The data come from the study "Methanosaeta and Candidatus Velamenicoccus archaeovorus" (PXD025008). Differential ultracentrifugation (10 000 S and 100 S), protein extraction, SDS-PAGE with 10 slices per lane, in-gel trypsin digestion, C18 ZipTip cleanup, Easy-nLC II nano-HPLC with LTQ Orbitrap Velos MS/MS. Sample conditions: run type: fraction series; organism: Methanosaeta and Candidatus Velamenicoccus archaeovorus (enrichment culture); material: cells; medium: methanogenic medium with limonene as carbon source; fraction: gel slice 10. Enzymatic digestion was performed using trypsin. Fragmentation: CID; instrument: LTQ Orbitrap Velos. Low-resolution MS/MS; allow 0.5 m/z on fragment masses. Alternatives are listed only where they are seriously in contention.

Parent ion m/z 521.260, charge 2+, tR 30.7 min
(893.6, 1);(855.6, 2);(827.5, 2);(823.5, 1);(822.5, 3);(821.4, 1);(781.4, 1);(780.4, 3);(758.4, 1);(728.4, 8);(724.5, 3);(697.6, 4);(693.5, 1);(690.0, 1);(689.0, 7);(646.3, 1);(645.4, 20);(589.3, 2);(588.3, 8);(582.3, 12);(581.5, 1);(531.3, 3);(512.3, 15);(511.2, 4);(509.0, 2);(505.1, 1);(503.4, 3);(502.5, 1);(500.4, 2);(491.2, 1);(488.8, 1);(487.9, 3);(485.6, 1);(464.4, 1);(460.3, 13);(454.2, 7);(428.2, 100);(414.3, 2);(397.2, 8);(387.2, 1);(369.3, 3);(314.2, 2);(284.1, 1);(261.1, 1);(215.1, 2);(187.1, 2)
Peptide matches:
#1 ADPLGGAPMGR (prob. 0.99)
Modified residues: none
Theoretical neutral mass: 1040.5073 Da
Explained intensity: 74%
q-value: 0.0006
Observed mass: 1040.505 Da
Fragment ions:
mz,ion
460.3,y4
531.3,y5
588.3,y6
645.4,y7
428.2,y9 2+
397.2,b4
454.2,b5
511.2,b6
582.3,b7
369.3,a4
512.3,precursor-H2O 2+
589.3,y6 isotope
646.3,y7 isotope